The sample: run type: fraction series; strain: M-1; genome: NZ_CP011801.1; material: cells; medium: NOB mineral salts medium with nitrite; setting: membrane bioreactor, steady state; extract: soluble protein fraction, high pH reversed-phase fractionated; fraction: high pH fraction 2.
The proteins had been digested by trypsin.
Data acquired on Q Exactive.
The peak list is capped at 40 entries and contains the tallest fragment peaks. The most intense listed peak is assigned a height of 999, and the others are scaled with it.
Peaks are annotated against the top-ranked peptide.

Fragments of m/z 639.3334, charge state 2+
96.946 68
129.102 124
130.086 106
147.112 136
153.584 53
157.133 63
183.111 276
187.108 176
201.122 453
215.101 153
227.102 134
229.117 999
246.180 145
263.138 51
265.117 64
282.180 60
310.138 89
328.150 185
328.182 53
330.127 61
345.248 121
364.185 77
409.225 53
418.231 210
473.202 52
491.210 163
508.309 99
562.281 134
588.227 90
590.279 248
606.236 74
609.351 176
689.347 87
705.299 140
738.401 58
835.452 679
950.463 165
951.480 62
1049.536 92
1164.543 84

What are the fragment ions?
147.112: y1 | 246.180: y2 | 345.248: y3 | 508.309: y4 | 609.351: y5 | 738.401: y6 | 835.452: y7 | 418.231: y7(2+) | 229.117: b2 | 328.182: b3 | 129.102: y1-H2O | 130.086: y1-NH3 | 409.225: y7-H2O(2+) | 201.122: a2 | 187.108: internal-DV-CO | 215.101: internal-DV | 227.102: internal-PE | 263.138: internal-YV | 265.117: internal-TY | 310.138: internal-PET-H2O | 328.150: internal-PET | 330.127: internal-DVD | 364.185: internal-TYV | 491.210: internal-PETY | 590.279: internal-PETYV | 689.347: internal-PETYVV

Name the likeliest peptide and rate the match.
IDVDPETYVVK
Match probability: 0.99

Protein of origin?
Urease subunit alpha (ureC, A0A0K2G9Q9), residues 542 to 552.

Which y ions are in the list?
y1, y2, y3, y4, y5, y6 and y7.

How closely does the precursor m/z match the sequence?
The calculated value is m/z 639.3348, and the resulting error is -2.2 ppm.

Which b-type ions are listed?
b2 and b3.